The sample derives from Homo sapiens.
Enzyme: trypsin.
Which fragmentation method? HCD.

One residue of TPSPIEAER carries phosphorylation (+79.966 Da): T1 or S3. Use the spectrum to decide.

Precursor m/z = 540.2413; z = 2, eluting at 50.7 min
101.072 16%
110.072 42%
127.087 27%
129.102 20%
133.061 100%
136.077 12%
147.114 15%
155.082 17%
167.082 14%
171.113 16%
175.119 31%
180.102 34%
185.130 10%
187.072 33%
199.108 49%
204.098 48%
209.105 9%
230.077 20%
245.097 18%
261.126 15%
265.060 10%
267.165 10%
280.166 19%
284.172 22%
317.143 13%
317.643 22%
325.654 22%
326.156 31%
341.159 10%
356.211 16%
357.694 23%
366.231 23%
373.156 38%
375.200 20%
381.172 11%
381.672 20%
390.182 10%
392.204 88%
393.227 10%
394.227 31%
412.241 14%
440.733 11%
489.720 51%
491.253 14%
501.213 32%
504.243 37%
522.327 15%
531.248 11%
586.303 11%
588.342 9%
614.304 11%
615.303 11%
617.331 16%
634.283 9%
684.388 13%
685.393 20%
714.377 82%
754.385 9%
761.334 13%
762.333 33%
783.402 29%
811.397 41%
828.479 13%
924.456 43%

It sits on S3: TPS(+79.97)PIEAER. Placement on S3 fits b2 at 199.108 and y8++ at 489.720; placement on T1 does not.

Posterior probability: 0.99
Identified fragments: 175.12 y1, 375.20 y3, 504.24 y4, 617.33 y5, 714.38 y6, 357.69 y6++, 489.72 y8++, 199.11 b2, 783.40 y7-H3PO4, 392.20 y7-H3PO4++, 440.73 y8-H3PO4++, 171.11 a2, 491.25 precursor-H3PO4++